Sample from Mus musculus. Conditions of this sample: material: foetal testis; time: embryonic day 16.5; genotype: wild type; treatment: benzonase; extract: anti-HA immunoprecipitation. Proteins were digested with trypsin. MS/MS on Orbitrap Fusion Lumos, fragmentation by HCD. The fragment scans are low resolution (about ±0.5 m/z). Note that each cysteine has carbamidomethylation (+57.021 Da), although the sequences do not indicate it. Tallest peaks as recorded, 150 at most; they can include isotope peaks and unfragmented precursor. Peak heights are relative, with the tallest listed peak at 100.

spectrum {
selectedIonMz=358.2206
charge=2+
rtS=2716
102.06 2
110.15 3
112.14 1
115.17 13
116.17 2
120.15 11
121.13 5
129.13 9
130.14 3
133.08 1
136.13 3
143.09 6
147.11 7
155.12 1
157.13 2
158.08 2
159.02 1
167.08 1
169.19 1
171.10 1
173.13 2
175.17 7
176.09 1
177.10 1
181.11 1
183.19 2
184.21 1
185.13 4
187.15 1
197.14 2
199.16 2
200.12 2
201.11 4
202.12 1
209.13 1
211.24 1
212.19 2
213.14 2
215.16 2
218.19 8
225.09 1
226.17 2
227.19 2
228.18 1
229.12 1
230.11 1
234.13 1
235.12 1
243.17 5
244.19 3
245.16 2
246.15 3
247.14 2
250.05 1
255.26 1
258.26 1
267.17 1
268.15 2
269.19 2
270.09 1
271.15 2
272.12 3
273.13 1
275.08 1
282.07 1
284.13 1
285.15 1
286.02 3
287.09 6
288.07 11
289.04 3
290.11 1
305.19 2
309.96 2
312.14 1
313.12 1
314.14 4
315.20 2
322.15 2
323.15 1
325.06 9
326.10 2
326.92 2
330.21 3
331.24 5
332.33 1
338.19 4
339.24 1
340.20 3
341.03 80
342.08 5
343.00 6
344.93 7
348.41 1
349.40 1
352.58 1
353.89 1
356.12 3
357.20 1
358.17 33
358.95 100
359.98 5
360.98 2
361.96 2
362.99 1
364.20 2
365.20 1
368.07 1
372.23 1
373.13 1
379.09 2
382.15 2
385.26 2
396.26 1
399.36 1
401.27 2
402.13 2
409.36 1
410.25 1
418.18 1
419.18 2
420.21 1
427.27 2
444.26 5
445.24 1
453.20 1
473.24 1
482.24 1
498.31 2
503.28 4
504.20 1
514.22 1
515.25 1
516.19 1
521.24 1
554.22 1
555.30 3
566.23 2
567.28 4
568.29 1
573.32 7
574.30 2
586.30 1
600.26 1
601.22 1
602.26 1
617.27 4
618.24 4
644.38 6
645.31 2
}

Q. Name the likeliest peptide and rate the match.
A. AAELLAK
Estimated confidence: near certain

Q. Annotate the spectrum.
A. a2+ (115.17) | y1-H2O+ (129.13) | b2+ (143.09) | y1+ (147.11) | y2-H2O+ (200.12) | y2-NH3+ (201.11) | y2+ (218.19) | b3+ (272.12) | y3+ (331.24) | y4-NH3+ (427.27) | b5+ (498.31) | y5-H2O+ (555.30) | y5+ (573.32) | y5+ isotope (574.30) | y6+ (644.38) | y6+ isotope (645.31)